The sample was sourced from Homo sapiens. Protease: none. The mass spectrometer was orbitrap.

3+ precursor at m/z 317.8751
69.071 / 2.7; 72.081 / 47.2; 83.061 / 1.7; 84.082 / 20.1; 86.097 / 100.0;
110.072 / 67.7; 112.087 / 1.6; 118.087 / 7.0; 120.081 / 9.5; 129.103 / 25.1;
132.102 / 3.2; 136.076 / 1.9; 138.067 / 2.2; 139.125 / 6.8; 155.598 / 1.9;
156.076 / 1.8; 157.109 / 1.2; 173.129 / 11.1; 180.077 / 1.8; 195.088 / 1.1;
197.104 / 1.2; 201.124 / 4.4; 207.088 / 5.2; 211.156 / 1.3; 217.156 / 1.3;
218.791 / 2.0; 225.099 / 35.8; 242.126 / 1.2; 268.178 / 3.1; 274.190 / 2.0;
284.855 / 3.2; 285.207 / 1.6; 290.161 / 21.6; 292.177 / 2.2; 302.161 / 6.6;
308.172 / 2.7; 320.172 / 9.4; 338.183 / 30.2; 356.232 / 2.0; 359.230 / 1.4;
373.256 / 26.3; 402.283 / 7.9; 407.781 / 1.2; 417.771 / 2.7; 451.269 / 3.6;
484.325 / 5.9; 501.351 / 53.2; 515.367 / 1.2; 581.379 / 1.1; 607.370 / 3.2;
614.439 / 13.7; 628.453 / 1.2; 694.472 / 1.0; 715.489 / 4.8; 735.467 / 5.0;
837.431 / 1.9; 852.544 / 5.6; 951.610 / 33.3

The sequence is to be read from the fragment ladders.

Taking the precursor at m/z 317.8751 with its charge of 3+, we get a neutral mass of 950.603 Da.

The y-ion series, read from the C-terminus, with a start of 19.018 (water plus a proton):
y1 118.087: +99.069 = V
y2 217.156: +99.069 = V
y3 373.256: +156.100 = R
y4 501.351: +128.095 = K
y5 614.439: +113.088 = L/I
Step from the final y ion to the whole peptide (MH+): 337.17 = a gap that this step does not resolve

b series, read from the N-terminus, beginning at a proton (1.007):
b2 225.099: +224.092 = a gap that may be H + S (this step gives no order)
b3 338.183: +113.084 = L/I
b4 451.269: +113.086 = L/I
b6 735.467: +284.198 = a gap that may be K + R (this step gives no order)
What remains between the final b ion and the whole peptide (MH+, less water)? 198.13 = perhaps V + V

So far the sequence reads {224.092}LLKRVV, with masses in place of the unread parts. L is written for L/I.

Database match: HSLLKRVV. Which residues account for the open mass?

224.092: HS, 224.091 by calculation
Calculated mass 950.603 Da; observed 950.603 Da.

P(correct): 99%
Explained peaks:
m/z 118.087: y1
m/z 217.156: y2
m/z 373.256: y3
m/z 501.351: y4
m/z 614.439: y5
m/z 407.781: y7++
m/z 225.099: b2
m/z 338.183: b3
m/z 451.269: b4
m/z 735.467: b6
m/z 417.771: b7++
m/z 356.232: y3-NH3
m/z 484.325: y4-NH3
m/z 207.088: b2-H2O
m/z 320.172: b3-H2O
m/z 359.230: b6-H2O++
m/z 197.104: a2
m/z 951.610: p
m/z 173.129: internal SL-CO
m/z 201.124: internal SL
m/z 285.207: internal KR
m/z 72.081: imm V
m/z 84.082: imm K-NH3
m/z 86.097: imm L/I
m/z 110.072: imm H
m/z 112.087: imm R-NH3